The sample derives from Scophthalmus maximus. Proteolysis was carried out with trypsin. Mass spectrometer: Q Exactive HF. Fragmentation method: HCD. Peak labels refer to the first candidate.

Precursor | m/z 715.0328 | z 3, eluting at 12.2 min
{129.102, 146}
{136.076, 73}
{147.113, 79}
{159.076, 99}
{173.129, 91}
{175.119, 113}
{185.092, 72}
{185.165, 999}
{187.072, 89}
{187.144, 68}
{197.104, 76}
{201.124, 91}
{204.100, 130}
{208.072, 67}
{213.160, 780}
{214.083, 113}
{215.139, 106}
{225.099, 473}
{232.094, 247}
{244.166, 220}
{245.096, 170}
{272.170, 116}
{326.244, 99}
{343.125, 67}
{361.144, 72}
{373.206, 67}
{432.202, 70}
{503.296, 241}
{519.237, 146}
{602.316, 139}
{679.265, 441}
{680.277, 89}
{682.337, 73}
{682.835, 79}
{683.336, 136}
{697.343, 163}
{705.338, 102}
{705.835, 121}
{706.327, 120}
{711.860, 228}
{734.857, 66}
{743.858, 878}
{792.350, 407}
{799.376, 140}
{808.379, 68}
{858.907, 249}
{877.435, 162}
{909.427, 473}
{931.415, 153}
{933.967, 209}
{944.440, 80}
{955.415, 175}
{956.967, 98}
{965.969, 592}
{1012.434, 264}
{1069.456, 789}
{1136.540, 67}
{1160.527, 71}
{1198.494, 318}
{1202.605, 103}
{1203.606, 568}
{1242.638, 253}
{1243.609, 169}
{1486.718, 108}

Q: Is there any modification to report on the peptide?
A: Yes, the peptide is modified: oxidation on M8.

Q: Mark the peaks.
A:
y1 +K: 147.113
y2 +P: 244.166
y3 +E: 373.206
y12: 1486.718
y12^2+: 743.858
y13^2+ +E: 808.379
y14^2+ +T: 858.907
y15^2+ +T: 909.427
y16^2+ +L: 965.969
b2 +VI: 213.160
b3 +L: 326.244
y1-18: 129.102
y12-64^2+: 711.860
y12-18^2+: 734.857
y13-18^2+: 799.376
y16-64^2+: 933.967
y16-18^2+: 956.967
b15-17^2+: 877.435
a2: 185.165

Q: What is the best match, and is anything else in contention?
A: VILTTEPM[+15.9949]PEEEKKEEPK
Est. probability: 0.99

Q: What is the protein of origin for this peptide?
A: Vesicle amine transport 1 (vat1, A0A6A4SKG7), residues 401 to 418.

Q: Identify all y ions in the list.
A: y1, y2, y3, y12, y13, y14, y15 and y16.